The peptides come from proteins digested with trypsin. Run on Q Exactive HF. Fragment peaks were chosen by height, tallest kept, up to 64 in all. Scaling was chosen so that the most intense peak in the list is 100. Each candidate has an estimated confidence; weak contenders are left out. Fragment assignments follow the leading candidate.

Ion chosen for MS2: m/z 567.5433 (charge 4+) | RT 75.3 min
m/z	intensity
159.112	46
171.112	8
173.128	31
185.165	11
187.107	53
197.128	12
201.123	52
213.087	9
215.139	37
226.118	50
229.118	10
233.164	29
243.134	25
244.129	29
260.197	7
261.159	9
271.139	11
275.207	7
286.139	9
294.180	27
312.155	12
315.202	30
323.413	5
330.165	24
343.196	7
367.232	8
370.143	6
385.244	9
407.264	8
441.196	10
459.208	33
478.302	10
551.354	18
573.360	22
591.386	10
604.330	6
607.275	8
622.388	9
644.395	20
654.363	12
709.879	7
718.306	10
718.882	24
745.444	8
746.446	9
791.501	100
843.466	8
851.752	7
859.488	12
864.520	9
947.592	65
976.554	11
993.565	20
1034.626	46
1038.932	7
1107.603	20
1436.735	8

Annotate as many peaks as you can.
y2 275.207; y4 551.354; y5 622.388; y7 864.520; y8 993.565; y9 1107.603; y11++ 654.363; y12++ 718.882; b3 330.165; b4 459.208; b6 718.306; y12-H2O++ 709.879; b3-H2O 312.155; b4-H2O 441.196

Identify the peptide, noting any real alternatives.
TDLEMQIESLNEELAYLKK
Conf.: firm
Could also be: none
Probably mixed in: VSGVSLLALFK [z=2] - b2 187.107; b3 244.129; y2 294.180; b4 343.196; y3 407.264; y4 478.302; y5 591.386; y7 791.501; y9 947.592; y10 1034.626